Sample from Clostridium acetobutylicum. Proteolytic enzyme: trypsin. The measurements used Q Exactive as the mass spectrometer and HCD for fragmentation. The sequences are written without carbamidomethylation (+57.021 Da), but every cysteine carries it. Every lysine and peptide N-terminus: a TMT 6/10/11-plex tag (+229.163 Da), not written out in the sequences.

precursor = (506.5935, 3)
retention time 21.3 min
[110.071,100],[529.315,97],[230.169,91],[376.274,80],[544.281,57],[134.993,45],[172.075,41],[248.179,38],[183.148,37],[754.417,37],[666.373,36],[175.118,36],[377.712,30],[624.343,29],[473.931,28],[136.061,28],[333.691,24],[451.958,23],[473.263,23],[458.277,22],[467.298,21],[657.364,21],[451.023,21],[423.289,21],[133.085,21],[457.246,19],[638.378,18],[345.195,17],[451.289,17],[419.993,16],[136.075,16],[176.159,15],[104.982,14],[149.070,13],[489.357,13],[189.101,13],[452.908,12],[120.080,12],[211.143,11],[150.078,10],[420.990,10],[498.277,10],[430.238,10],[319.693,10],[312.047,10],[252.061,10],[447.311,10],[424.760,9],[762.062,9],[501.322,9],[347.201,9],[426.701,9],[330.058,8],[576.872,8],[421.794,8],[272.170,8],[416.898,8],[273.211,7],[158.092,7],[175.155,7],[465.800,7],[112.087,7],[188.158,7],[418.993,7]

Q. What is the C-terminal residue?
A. Residue: arginine (R).

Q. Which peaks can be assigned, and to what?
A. 175.118 y1, 347.201 y3, 426.701 y7++, 345.195 b1, 458.277 b2, 529.315 b3, 666.373 b4, 333.691 b4++, 158.092 y1-NH3, 430.238 y4-H3PO4, 544.281 y5-H3PO4, 657.364 y6-H3PO4, 754.417 y7-H3PO4, 377.712 y7-H3PO4++, 501.322 a3, 638.378 a4, 473.931 precursor-H3PO4+++, 110.071 immonium H, 112.087 immonium R-NH3, 230.169 whole tag

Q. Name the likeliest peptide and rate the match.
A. {"DIAHPINT(ph)ATR": "90%", "DIAHPINTAT(ph)R": "10%"}

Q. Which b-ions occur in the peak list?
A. b1, b2, b3 and b4.

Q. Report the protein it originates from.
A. Putative septation protein SpoVG (spoVG, Q97E91), residues 59 to 69.